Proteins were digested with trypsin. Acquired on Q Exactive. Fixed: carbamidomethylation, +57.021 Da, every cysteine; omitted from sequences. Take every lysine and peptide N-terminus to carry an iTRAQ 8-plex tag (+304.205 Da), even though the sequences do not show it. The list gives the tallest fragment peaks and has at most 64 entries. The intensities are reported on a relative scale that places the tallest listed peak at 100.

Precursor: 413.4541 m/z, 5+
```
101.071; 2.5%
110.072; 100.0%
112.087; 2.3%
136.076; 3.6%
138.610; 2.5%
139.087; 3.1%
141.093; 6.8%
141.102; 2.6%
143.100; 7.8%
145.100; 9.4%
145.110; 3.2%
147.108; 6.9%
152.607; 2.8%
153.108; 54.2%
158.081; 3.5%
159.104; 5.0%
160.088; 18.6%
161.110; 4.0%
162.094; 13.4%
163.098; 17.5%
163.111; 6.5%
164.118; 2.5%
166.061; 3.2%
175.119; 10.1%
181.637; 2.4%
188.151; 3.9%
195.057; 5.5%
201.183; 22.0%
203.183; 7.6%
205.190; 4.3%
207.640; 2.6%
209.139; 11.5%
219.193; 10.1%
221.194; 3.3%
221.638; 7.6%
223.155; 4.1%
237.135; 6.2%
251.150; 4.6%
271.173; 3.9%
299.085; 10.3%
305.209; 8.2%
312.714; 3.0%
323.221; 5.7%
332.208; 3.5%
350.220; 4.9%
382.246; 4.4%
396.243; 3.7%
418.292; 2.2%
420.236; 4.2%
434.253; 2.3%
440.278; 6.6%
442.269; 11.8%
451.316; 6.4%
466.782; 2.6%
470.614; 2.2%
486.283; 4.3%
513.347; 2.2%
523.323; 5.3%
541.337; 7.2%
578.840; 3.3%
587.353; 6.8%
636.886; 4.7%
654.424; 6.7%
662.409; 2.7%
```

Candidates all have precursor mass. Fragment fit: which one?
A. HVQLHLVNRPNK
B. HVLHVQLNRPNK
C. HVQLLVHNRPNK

B, HVLHVQLNRPNK. Per candidate, the matched b and y ions number 8 for A, 13 for B and 7 for C.

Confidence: secure
Peaks accounted for: {"101.071": "Q immonium", "110.072": "H immonium", "112.087": "R-NH3 immonium", "221.638": "b1²⁺", "271.173": "b2²⁺", "305.209": "intact tag", "350.220": "int VLH", "396.243": "b4²⁺", "442.269": "b1", "451.316": "y1", "466.782": "y5²⁺", "470.614": "y9³⁺", "513.347": "a2", "523.323": "y6²⁺", "541.337": "b2", "578.840": "y7-NH3²⁺", "587.353": "y7²⁺", "636.886": "y8²⁺", "654.424": "b3", "662.409": "y3"}